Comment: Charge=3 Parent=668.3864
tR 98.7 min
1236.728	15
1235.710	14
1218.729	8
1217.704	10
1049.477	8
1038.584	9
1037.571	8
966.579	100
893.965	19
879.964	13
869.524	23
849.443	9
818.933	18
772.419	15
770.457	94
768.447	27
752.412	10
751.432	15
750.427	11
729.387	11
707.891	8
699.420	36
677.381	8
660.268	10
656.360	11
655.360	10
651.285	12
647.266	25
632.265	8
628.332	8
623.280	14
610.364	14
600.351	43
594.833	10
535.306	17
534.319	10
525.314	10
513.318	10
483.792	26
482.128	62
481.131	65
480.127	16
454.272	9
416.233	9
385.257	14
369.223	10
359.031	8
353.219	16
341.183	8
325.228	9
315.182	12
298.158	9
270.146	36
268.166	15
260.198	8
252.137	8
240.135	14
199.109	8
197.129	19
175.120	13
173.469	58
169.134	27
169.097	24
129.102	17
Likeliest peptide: WKTPAAIPATPVAVSQPIR - 99%
Modifications: none | Elemental formula: C93H151N25O24 | Calculated mass: 2002.1364 Da | Error: +0.5 ppm | Bond coverage: 13 of 18 | Neutral mass: 2002.137 Da
Marked peaks: y9 at 966.579, y7 at 770.457, y5 at 600.351, internal TPA at 270.146, y6 at 699.420, internal PV-CO at 169.134, b7 at 768.447, y9^2+ at 483.792, internal PA at 169.097, y8 at 869.524, internal PV at 197.129, internal PAAI at 353.219, internal PVA at 268.166, y12 at 1235.710, internal PAA at 240.135, y3 at 385.257, y1 at 175.120, b2 at 315.182, b7-H2O at 750.427, y4 at 513.318, b6 at 655.360, y10-H2O^2+ at 525.314, y10^2+ at 534.319, y12-H2O at 1217.704, b2-NH3 at 298.158, b3 at 416.233, internal PVAVS at 454.272, b10 at 1037.571, internal TPAA at 341.183, internal TPA-H2O at 252.137, internal TP at 199.109

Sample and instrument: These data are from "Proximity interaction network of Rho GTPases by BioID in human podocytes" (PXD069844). The sample was sourced from Homo sapiens. Experimental condition: material: immortalized podocytes, streptavidin pulldown; treatment: BioID bait Rac1; genotype: wild type. enzyme=trypsin. What were the spectra measured on? Orbitrap Fusion.